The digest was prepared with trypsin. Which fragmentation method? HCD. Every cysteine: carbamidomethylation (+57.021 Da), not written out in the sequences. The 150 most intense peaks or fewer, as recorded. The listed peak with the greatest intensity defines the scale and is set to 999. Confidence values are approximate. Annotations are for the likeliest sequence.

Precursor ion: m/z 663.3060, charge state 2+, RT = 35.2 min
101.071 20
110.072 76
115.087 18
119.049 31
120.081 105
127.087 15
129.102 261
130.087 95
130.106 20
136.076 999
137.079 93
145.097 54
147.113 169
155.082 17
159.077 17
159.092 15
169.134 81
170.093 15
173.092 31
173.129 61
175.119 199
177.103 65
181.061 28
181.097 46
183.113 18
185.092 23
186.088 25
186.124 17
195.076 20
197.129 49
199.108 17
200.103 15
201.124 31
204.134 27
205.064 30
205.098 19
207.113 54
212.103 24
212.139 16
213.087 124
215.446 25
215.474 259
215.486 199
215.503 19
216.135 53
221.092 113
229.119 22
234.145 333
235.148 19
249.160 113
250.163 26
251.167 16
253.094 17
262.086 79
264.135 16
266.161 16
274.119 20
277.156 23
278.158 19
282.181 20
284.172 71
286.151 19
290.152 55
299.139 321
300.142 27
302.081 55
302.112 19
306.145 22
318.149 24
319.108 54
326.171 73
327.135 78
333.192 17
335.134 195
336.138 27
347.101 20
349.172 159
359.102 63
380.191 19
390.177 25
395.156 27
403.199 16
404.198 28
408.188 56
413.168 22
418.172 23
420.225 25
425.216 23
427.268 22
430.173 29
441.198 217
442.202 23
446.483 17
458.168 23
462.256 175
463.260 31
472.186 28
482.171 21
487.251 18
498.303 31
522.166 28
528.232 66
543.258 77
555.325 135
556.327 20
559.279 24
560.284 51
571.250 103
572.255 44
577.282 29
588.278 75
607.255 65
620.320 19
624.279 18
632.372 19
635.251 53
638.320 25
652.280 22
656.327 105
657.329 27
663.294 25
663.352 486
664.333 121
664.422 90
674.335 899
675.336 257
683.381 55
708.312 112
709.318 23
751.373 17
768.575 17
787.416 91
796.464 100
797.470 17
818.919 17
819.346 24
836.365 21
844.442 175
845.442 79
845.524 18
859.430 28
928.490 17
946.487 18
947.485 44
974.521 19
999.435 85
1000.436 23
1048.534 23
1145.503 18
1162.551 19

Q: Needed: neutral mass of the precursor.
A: 1324.597 Da. Working: subtract the proton mass 1.00728 from the m/z, then multiply by 2.

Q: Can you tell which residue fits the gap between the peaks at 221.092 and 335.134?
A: The gap comes to 114.042. The residue that fits is asparagine (N), residue mass 114.043.

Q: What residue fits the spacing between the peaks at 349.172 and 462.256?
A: Peak-to-peak difference 113.084; matches leucine or isoleucine (L/I), residue mass 113.084.

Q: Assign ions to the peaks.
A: 147.11 = y1 +K, 234.15 = y2 +S, 349.17 = y3 +D, 462.26 = y4 +I, 577.28 = y5 +D, 674.34 = y6 +P, 787.42 = y7 +L, 844.44 = y8 +G, 1162.55 = y11 +GNM[Oxidation], 221.09 = b2 +YG, 335.13 = b3 +N, 482.17 = b4 +M[Oxidation], 652.28 = b6 +GL, 129.10 = y1-H2O, 130.09 = y1-NH3, 216.14 = y2-H2O, 656.33 = y6-H2O, 418.17 = b4-CH4SO, 522.17 = b5-NH3, 588.28 = b6-CH4SO, 635.25 = b6-NH3, 624.28 = a6, 185.09 = int(PD-CO), 201.12 = int(DI-CO), 205.06 = int(M[Oxidation]G), 213.09 = int(PD), 229.12 = int(DI), 262.09 = int(NM[Oxidation]), 318.15 = int(M[Oxidation]GL), 319.11 = int(GNM[Oxidation]), 326.17 = int(LPD), 441.20 = int(PDID), 528.23 = int(PDIDS), 136.08 = imm(Y), 130.11 = y1-H2O M+1, 137.08 = imm(Y) M+1, 235.15 = y2 M+1, 336.14 = b3 M+1, 442.20 = int(PDID) M+1, 463.26 = y4 M+1, 657.33 = y6-H2O M+1, 675.34 = y6 M+1, 845.44 = y8 M+1

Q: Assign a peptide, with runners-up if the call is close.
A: YGNM[Oxidation]GLPDIDSK (almost certain)

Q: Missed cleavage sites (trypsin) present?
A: It has none.

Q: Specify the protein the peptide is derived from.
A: Protein unc-93 homolog B1 (UNC93B1, Q9H1C4, Homo sapiens), residues 99 to 110.

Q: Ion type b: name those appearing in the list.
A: b2, b3, b4 and b6.

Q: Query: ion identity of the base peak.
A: At m/z 136.076: imm(Y), corresponding to the immonium ion of tyrosine.